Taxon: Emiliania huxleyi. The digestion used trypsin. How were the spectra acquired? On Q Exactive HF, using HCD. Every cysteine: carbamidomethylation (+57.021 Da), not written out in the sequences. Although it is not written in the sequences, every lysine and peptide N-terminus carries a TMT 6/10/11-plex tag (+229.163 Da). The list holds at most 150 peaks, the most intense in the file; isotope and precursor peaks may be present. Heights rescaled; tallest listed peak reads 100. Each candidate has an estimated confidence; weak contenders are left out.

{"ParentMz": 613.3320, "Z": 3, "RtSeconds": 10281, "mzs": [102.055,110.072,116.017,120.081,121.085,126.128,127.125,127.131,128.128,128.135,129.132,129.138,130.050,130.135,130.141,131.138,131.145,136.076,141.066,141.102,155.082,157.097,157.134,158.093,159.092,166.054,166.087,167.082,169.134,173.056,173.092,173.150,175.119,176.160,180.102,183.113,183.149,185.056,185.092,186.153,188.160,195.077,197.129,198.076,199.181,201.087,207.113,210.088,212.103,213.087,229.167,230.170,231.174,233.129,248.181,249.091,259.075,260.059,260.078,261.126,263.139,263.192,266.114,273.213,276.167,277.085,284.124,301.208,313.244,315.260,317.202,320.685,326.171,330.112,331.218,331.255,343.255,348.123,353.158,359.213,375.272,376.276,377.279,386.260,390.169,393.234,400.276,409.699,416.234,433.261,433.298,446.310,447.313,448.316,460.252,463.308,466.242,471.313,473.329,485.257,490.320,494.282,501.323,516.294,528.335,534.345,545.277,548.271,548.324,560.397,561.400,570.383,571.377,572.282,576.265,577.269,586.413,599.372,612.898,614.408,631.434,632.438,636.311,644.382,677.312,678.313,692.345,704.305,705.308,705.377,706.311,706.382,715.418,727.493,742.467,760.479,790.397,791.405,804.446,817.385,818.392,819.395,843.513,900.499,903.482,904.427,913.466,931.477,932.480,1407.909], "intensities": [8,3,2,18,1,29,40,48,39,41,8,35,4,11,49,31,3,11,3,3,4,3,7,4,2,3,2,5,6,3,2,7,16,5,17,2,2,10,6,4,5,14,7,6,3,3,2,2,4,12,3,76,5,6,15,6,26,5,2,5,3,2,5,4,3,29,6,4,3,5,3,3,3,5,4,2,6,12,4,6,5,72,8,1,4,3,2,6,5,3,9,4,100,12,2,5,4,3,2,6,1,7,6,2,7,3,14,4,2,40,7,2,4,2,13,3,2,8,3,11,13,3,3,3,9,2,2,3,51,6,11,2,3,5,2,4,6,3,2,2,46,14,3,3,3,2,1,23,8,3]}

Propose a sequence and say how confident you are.
EGCELIM(ox)EAIAK [firm, 99%]

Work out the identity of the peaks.
E immonium (102.055); reporter (126.128); reporter (127.125); reporter (127.131); reporter (128.128); reporter (128.135); reporter (129.132); reporter (129.138); reporter (130.135); reporter (130.141); reporter (131.138); reporter (131.145); intact tag (230.170); intact tag 13C (231.174); int M(ox)EA-H2O (330.112); a1 (331.218); int M(ox)EA (348.123); b1 (359.213); y1 (376.276); y1 13C (377.279); int IM(ox)E (390.169); b2 (416.234); y2 (447.313); y2 13C (448.316); a3 (548.271); y3 (560.397); y3 13C (561.400); b3 (576.265); b3 13C (577.269); y4 (631.434); y4 13C (632.438); a4 (677.312); a4 13C (678.313); b4 (705.308); b4 13C (706.311); y5-H2O (742.467); y5 (760.479); a5 (790.397); a5 13C (791.405); b5 (818.392); b5 13C (819.395); y6-CH4SO (843.513); a6 (903.482); b6-H2O (913.466); b6 (931.477); b6 13C (932.480)

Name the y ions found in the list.
y1, y2, y3, y4 and y5.

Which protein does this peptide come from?
phosphopyruvate hydratase (ENO1, R1ELY8), residues 243 to 254.

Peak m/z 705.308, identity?
The peak at m/z 705.308 is b4: the first 4 residues (EGCE), charge 1+.

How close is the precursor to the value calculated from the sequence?
The m/z calculates to 613.3316, so the error is +0.6 ppm.